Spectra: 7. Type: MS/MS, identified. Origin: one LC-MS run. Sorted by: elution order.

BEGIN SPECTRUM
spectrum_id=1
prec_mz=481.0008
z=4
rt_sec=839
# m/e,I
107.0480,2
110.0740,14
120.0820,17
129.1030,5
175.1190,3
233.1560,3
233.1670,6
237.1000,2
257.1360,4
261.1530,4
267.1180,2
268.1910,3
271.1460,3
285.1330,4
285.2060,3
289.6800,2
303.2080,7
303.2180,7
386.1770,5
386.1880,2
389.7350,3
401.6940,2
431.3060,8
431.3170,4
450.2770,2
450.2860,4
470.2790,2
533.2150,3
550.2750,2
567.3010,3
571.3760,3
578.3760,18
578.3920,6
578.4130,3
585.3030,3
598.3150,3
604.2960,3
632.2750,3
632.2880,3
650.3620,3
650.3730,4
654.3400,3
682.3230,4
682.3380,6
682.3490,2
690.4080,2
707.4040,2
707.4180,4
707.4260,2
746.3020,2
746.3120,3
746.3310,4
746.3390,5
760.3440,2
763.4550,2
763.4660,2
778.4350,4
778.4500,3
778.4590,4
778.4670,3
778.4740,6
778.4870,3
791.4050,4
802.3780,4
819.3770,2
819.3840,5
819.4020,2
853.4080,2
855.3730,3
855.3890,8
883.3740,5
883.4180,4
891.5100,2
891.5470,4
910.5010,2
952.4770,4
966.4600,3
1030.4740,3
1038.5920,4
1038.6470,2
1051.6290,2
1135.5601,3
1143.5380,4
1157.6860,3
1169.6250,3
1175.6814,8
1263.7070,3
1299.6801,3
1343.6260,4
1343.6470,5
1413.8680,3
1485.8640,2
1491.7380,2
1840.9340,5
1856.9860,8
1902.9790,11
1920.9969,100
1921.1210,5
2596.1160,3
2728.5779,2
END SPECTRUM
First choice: DNRM[+15.9949]VNHFIAEFKRK
Match confidence: 99%
Elemental formula: C84H133N27O23S
Intensity explained: 53%
Protein: Heat shock cognate 71 kDa protein (HSPA8, P11142)
Observed mass: 1919.974 Da
Residues the ladder does not order: D1-R3, R14-K15
Explained peaks:
303.2180	y2
431.3060	y3
578.3760	y4
707.4180	y5
778.4590	y6
389.7350	y6++
891.5470	y7
1038.5920	y8
1175.6814	y9
386.1770	b3
533.2150	b4
267.1180	b4++
632.2880	b5
746.3310	b6
883.3740	b7
1030.4740	b8
1143.5380	b9
1343.6260	b11
129.1030	y1-H2O
285.2060	y2-H2O
690.4080	y5-NH3
1157.6860	y9-H2O
682.3230	b6-CH4SO
819.3840	b7-CH4SO
966.4600	b8-CH4SO
604.2960	a5
855.3890	a7
1920.9969	parent
110.0740	imm. H
120.0820	imm. F

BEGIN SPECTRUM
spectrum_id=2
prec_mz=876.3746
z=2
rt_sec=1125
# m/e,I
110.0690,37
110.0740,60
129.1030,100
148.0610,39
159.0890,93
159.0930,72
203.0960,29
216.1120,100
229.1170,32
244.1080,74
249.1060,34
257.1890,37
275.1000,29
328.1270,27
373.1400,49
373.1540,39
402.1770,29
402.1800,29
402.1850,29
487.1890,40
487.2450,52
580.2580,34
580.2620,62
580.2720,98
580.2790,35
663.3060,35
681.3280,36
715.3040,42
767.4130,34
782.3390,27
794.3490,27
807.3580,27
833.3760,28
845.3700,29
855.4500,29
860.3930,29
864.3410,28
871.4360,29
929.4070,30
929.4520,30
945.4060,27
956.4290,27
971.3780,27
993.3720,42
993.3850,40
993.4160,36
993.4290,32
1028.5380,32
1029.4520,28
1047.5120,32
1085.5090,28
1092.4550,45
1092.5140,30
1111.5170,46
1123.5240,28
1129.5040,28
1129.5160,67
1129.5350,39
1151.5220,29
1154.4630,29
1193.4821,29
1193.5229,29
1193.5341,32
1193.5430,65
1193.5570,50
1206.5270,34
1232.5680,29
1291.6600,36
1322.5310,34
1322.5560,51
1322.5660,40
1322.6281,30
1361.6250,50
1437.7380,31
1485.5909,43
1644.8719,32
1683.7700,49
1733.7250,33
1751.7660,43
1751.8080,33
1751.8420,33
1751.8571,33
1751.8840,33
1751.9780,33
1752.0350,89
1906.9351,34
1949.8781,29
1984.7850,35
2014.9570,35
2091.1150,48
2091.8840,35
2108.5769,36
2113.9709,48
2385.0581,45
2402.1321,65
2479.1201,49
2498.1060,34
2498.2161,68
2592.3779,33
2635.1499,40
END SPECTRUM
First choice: GEGWETVEM[+15.9949]HPAYTE
Match confidence: 90%
Elemental formula: C76H106N18O28S
Intensity explained: 15%
Protein: Nucleobindin-1 (NUCB1, Q02818)
Observed mass: 1750.735 Da
Residues the ladder does not order: G1-W4, M9-H10, P11-Y13
Explained peaks:
148.0610	y1
249.1060	y2
580.2620	y5
864.3410	y7
993.3850	y8
1092.4550	y9
1193.5229	y10
1322.5560	y11
929.4070	y8-CH4SO
1129.5160	y10-CH4SO
1154.4630	b10-H2O
1485.5909	b13-H2O
110.0690	imm. H
159.0930	imm. W

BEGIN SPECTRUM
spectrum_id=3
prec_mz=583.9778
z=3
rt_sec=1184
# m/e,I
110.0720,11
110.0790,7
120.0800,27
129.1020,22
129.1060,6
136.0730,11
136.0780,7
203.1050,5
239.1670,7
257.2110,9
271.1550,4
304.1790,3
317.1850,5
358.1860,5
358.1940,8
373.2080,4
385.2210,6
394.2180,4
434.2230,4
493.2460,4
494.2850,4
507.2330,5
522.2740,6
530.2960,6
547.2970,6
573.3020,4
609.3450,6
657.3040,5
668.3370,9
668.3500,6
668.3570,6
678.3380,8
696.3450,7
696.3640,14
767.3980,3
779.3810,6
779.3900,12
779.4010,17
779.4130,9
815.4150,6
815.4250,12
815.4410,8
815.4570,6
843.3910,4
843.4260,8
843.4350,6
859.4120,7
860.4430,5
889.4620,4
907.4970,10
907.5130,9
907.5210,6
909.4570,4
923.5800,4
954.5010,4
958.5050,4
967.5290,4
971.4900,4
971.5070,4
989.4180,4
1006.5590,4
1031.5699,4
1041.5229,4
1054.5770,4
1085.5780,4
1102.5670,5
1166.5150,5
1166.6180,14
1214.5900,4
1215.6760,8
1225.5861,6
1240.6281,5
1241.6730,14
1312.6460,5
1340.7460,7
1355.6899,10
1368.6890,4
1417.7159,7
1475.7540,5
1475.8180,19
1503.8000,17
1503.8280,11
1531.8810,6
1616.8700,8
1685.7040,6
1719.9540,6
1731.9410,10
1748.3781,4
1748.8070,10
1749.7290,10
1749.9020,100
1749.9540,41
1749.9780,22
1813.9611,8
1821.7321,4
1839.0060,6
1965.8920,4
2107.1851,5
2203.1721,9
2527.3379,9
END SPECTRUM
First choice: FRAFSSFKNRVYLD
Match confidence: 99%
Elemental formula: C82H120N22O21
Intensity explained: 36%
Protein: Lymphocyte function-associated antigen 3 (CD58, P19256)
Observed mass: 1748.912 Da
Residues the ladder does not order: F1-R2, A3-F4
Explained peaks:
779.4010	y6
907.4970	y7
1054.5770	y8
304.1790	b2
522.2740	b4
696.3450	b6
843.4260	b7
971.5070	b8
1085.5780	b9
1241.6730	b10
1340.7460	b11
1503.8000	b12
1616.8700	b13
889.4620	y7-H2O
358.1860	b3-NH3
678.3380	b6-H2O
954.5010	b8-NH3
494.2850	a4
668.3570	a6
815.4250	a7
1475.8180	a12
1749.9020	parent
120.0800	imm. F
136.0780	imm. Y

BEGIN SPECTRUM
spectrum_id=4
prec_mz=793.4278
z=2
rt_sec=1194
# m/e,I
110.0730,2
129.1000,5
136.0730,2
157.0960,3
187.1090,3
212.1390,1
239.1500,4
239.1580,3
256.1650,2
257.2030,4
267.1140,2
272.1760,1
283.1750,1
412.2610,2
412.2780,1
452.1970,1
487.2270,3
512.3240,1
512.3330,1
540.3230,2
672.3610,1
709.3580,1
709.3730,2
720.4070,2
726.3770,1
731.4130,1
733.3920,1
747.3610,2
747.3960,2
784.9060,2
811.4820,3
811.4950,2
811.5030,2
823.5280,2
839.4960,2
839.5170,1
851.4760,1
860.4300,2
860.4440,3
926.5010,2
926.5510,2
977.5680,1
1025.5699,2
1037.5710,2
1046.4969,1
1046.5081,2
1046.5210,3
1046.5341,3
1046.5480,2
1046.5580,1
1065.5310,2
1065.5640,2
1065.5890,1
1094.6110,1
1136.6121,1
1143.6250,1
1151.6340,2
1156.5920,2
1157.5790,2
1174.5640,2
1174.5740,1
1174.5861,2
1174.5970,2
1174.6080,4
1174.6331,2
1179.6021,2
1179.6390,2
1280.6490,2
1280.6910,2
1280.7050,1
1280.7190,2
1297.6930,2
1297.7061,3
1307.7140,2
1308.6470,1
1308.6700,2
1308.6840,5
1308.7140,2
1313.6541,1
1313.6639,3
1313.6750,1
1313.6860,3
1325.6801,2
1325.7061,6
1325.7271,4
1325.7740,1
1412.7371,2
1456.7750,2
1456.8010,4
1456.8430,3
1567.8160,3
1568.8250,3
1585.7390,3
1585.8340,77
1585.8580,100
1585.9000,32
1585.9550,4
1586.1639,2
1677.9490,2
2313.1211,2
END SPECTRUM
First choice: GVVRQWLSRGGEIE
Match confidence: 90%
Elemental formula: C69H112N22O21
Intensity explained: 33%
Protein: Transforming growth factor beta-1 proprotein (TGFB1, P01137)
Observed mass: 1584.841 Da
Residues the ladder does not order: G1-V2, R9-E12, I13-E14
Explained peaks:
747.3610	y7
860.4440	y8
1046.5210	y9
1174.5861	y10
157.0960	b2
256.1650	b3
412.2610	b4
540.3230	b5
839.4960	b7
926.5010	b8
1325.7061	b12
1156.5920	y10-H2O
1313.6639	y11-NH3
1412.7371	y12-NH3
709.3730	b6-NH3
1065.5890	b9-NH3
1179.6390	b11-NH3
1307.7140	b12-H2O
1308.6840	b12-NH3
129.1000	a2
512.3240	a5
811.4950	a7
1297.7061	a12
784.9060	parent-NH3++
1585.8340	parent
1157.5790	y10-H2O M+1

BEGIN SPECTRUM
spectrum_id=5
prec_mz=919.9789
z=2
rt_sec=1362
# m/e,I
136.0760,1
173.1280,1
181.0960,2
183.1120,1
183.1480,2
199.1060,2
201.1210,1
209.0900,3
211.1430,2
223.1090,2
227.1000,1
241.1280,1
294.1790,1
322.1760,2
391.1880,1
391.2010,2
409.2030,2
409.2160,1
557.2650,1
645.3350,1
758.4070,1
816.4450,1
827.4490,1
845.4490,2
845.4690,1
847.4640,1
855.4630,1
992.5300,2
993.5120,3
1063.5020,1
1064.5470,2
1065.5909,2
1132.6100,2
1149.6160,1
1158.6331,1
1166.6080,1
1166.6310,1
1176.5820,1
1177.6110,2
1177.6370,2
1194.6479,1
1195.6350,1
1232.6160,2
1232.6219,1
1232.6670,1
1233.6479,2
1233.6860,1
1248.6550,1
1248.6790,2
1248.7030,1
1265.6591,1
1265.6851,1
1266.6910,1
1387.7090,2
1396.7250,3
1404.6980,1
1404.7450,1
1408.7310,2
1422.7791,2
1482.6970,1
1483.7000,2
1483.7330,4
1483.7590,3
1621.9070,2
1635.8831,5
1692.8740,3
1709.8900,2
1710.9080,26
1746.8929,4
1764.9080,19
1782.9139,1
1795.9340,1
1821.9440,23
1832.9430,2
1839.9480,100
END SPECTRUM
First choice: EPLSYTRFSLARQVDG
Match confidence: 90%
Elemental formula: C81H127N23O26
Intensity explained: 17%
Protein: Transferrin receptor protein 1 (TFRC, P02786)
Observed mass: 1837.943 Da
Residues the ladder does not order: L3-R7, R12-G16
Explained peaks:
645.3350	y6
758.4070	y7
845.4490	y8
992.5300	y9
1709.8900	y15
855.4630	y15++
227.1000	b2
847.4640	b7
1194.6479	b10
1265.6591	b11
557.2650	y5-NH3
827.4490	y8-H2O
1232.6219	y11-NH3
1482.6970	y13-NH3
1692.8740	y15-NH3
209.0900	b2-H2O
322.1760	b3-H2O
409.2030	b4-H2O
1063.5020	b9-H2O
1064.5470	b9-NH3
1176.5820	b10-H2O
1177.6110	b10-NH3
1248.6550	b11-NH3
1404.7450	b12-NH3
816.4450	b14-NH3++
1746.8929	b15-NH3
199.1060	a2
1166.6310	a10
136.0760	imm. Y
1195.6350	b10 M+1
1483.7000	y13-NH3 M+1

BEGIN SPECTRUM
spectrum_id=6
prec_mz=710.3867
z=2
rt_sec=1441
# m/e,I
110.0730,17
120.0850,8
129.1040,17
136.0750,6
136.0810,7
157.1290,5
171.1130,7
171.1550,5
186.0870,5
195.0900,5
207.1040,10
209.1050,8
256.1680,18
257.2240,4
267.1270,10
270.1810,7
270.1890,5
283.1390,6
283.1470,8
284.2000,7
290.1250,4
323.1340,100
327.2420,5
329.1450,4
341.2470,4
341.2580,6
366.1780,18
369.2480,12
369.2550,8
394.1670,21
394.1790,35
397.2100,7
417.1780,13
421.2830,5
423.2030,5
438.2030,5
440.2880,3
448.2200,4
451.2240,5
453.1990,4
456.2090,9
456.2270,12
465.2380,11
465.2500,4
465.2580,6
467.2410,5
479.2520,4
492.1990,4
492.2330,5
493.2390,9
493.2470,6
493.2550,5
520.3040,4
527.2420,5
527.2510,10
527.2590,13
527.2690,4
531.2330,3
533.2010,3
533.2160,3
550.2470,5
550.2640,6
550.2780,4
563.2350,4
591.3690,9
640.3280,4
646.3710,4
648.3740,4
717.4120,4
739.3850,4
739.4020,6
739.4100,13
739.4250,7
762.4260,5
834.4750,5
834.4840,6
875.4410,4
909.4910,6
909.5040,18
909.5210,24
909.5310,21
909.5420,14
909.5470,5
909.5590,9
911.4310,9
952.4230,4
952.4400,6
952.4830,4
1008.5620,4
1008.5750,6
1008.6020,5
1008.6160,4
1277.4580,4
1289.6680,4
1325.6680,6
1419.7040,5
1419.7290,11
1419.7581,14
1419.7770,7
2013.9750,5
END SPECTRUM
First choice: EPNAVGIVIAHGSVG
Match confidence: 90%
Elemental formula: C62H102N18O20
Intensity explained: 34%
Protein: Sortilin (SORT1, Q99523)
Observed mass: 1418.759 Da
Residues the ladder does not order: E1-A4, G6-I7, H11-G15
Explained peaks:
456.2270	y5
527.2590	y6
640.3280	y7
739.4100	y8
909.5210	y10
1008.5750	y11
438.2030	y5-H2O
834.4840	y9-H2O
323.1340	b3-H2O
394.1670	b4-H2O
493.2390	b5-H2O
550.2640	b6-H2O
762.4260	b8-H2O
1419.7581	parent
270.1810	int. VGI
283.1390	int. PNA
284.2000	int. VIA
369.2480	int. VGIV
110.0730	imm. H

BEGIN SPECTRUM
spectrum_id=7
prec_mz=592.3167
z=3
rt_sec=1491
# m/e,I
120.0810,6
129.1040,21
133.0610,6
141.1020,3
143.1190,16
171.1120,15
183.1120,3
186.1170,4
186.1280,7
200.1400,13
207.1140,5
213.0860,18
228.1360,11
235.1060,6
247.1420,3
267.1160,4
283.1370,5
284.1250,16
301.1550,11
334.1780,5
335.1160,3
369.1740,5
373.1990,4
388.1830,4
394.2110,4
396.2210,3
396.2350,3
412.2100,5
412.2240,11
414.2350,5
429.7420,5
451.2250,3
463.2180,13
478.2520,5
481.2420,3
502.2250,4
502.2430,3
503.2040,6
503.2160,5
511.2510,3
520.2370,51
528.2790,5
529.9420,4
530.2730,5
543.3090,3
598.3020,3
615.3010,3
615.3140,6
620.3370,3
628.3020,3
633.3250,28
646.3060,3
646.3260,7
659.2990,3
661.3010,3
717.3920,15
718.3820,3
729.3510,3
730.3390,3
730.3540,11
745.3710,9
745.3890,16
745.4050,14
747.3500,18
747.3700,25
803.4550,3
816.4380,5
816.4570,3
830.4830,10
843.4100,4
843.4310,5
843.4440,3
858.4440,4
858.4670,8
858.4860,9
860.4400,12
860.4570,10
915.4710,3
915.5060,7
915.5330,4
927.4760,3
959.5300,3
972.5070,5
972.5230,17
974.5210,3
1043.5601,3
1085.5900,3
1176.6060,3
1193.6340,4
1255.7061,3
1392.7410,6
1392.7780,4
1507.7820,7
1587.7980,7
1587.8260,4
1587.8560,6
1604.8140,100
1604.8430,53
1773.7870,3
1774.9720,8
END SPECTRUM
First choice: VAPDAKSFVLNLGKDSN
Match confidence: 99%
Elemental formula: C78H127N21O26
Intensity explained: 57%
Protein: Galectin-1 (LGALS1, P09382)
Observed mass: 1773.928 Da
Residues the ladder does not order: V1-A2, A5-K6, S7-F8, D15-S16
Explained peaks:
133.0610	y1
335.1160	y3
463.2180	y4
520.2370	y5
633.3250	y6
747.3700	y7
860.4400	y8
959.5300	y9
1193.6340	y11
1392.7410	y13
1507.7820	y14
1604.8140	y15
171.1120	b2
816.4380	b8
915.5060	b9
1255.7061	b12
502.2250	y5-H2O
503.2040	y5-NH3
615.3140	y6-H2O
729.3510	y7-H2O
730.3390	y7-NH3
843.4310	y8-NH3
1176.6060	y11-NH3
745.3890	y14-H2O++
1587.7980	y15-NH3
143.1190	a2
186.1280	int. GK
200.1400	int. AK
207.1140	int. SF-CO
213.0860	int. PD
228.1360	int. LN
235.1060	int. SF
247.1420	int. FV
284.1250	int. APD
301.1550	int. GKD
334.1780	int. SFV
388.1830	int. GKDS
412.2240	int. PDAK
414.2350	int. LGKD
646.3260	int. PDAKSF
120.0810	imm. F

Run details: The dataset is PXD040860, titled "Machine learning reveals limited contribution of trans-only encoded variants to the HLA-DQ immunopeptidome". The sample was taken from Homo sapiens. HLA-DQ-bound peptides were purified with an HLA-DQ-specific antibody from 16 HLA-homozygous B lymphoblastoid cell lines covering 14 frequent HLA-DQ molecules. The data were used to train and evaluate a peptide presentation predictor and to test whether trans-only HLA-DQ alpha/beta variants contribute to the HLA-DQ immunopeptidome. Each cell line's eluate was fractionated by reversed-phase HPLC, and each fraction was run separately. The sample: run type: fraction series; strain: IHW09100; material: HLA-homozygous B lymphoblastoid cells; medium: RPMI with 15% fetal bovine serum and sodium pyruvate; extract: HLA-DQ-bound peptides (SPVL3 antibody affinity eluate); fraction: RP-HPLC fraction 22. Prep note: protease digestion skipped. MS instrument: TripleTOF 5600.